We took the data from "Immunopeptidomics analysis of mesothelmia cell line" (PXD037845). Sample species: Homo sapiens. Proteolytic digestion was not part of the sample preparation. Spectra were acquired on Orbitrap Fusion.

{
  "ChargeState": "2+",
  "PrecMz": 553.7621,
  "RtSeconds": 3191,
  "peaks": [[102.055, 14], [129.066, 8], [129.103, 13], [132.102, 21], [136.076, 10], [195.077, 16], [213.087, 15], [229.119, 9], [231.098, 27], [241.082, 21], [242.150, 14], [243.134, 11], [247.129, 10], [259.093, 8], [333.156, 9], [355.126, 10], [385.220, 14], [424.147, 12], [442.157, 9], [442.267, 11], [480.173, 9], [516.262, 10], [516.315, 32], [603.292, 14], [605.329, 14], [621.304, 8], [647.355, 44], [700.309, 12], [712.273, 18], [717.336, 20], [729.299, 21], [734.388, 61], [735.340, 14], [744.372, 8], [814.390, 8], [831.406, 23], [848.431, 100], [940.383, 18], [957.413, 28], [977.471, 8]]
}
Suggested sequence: EENSMRLDL
Estimated confidence: secure, 99%
Modified residues: none
Calculated monoisotopic mass: 1105.5074 Da
Error: +2.1 ppm
Explained intensity: 64%
Source protein: Leucine-rich repeat protein SHOC-2 (SHOC2, Q9UQ13)
Protein positions: 99-107
Observed mass: 1105.510 Da
Interpreted peaks: 132.102 is y1, 247.129 is y2, 516.315 is y4, 647.355 is y5, 734.388 is y6, 848.431 is y7, 977.471 is y8, 259.093 is b2, 229.119 is y2-H2O, 831.406 is y7-NH3, 241.082 is b2-H2O, 355.126 is b3-H2O, 442.157 is b4-H2O, 729.299 is b6-H2O, 957.413 is b8-H2O, 102.055 is a1, 231.098 is a2, 385.220 is internal-RLD, 516.262 is internal-MRLD